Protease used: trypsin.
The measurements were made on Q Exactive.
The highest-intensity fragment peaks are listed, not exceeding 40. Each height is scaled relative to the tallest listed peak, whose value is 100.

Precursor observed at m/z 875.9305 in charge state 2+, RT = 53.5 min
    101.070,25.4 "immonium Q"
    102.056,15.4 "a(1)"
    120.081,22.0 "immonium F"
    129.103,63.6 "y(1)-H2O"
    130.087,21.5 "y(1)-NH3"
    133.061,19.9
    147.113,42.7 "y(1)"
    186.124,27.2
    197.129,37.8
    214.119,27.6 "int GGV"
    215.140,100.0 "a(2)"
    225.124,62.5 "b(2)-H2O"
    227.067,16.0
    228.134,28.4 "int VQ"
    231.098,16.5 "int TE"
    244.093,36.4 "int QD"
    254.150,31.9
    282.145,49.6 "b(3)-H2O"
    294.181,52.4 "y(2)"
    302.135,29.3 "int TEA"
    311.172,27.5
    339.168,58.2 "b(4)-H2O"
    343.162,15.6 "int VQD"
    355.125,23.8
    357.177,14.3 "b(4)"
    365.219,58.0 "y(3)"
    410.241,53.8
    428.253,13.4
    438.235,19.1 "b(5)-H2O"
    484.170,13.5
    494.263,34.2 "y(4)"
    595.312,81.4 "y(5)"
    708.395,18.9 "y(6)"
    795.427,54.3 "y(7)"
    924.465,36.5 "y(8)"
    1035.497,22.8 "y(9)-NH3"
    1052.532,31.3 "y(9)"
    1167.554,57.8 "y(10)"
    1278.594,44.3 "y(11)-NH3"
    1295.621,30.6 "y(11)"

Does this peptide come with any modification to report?
No modifications to list.

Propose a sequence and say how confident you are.
ELGGVQDQESITEAFK
Confidence: confident